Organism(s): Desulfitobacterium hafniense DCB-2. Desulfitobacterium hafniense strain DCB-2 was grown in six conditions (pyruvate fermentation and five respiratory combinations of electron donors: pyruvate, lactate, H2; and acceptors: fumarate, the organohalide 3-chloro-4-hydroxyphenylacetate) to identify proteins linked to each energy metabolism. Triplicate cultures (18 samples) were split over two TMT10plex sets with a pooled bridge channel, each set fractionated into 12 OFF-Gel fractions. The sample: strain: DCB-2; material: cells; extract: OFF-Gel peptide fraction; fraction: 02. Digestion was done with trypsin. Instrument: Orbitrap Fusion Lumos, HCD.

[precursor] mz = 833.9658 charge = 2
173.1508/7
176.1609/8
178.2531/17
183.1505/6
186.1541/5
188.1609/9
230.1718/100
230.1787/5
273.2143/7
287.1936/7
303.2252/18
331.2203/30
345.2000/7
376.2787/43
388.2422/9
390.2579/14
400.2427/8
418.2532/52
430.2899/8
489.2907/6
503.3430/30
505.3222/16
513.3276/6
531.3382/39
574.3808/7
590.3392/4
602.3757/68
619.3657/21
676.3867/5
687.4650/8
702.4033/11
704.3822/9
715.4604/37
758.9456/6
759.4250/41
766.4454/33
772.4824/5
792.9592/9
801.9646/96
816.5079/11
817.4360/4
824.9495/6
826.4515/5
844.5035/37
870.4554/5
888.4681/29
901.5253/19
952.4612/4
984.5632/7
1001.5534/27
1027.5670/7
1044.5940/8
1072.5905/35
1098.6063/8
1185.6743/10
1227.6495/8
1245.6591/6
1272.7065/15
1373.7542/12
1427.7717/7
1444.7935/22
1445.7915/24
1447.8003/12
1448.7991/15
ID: [+229.1629]-TSIALEGM[+15.9949]NEK[+229.1629], probability 0.99
Modified residues: a TMT 6/10/11-plex tag on the N-terminus, oxidation on M8 and a TMT 6/10/11-plex tag on K11; Chemical formula: C65[13C]8H125N15[15N]2O24S; Theoretical neutral mass: 1665.9013 Da; Precursor error: +9.4 ppm; Bonds covered: 10 of 10; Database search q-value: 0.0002; From protein: Flagellar protein FliL (Dhaf_4144, B8FTR0); Protein's organism: Desulfitobacterium hafniense
Peak annotations:
ion	m/z
intact tag	230.1718
parent-CH4SO++	801.9646
b4	602.3757
b2	418.2532
y1	376.2787
y5-CH4SO	759.4250
b3	531.3382
b6	844.5035
b5	715.4604
y8-CH4SO	1072.5905
b1	331.2203
a3	503.3430
y6-CH4SO	888.4681
y7-CH4SO	1001.5534
y3	619.3657
b7	901.5253
a1	303.2252
y2	505.3222
y10-CH4SO	1272.7065
a2	390.2579
a6	816.5079
y4-CH4SO	702.4033
y9-CH4SO	1185.6743
a5	687.4650
b9-CH4SO	1098.6063
b2-H2O	400.2427
b10-CH4SO	1227.6495
a4	574.3808
b8-CH4SO	984.5632
b3-H2O	513.3276
y6	952.4612